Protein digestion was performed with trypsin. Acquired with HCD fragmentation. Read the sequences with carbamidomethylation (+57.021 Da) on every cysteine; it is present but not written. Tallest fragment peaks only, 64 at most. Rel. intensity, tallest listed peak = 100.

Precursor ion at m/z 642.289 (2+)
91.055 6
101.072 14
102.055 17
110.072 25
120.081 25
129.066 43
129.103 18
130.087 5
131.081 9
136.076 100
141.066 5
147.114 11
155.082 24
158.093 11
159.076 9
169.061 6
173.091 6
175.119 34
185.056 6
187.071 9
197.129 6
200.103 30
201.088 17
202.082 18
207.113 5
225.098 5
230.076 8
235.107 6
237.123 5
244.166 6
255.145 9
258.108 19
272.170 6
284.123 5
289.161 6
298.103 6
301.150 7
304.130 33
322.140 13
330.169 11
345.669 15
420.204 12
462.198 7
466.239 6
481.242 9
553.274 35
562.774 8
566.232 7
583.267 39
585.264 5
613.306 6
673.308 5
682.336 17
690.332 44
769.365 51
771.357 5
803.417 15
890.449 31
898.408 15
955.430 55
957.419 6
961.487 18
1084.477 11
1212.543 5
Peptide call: AGAEGESVYMNR
Assignment confidence: near certain
PTMs: none
Elemental formula: C52H82N16O20S
Theoretical neutral mass: 1282.5612 Da
Matched intensity: 51%
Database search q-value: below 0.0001
Observed mass: 1282.563 Da
Order not shown by the fragments: none
Fragment matches: {"101.072": "a2", "102.055": "immonium E", "129.066": "b2", "136.076": "immonium Y", "158.093": "y1-NH3", "159.076": "EG-CO internal", "169.061": "EG-H2O internal", "173.091": "AE-CO internal", "175.119": "y1", "187.071": "EG internal", "200.103": "b3", "201.088": "AE internal", "258.108": "GAE internal", "289.161": "y2", "420.204": "y3", "583.267": "y4", "682.336": "y5", "769.365": "y6", "898.408": "y7", "955.430": "y8", "1084.477": "y9", "1212.543": "y11"}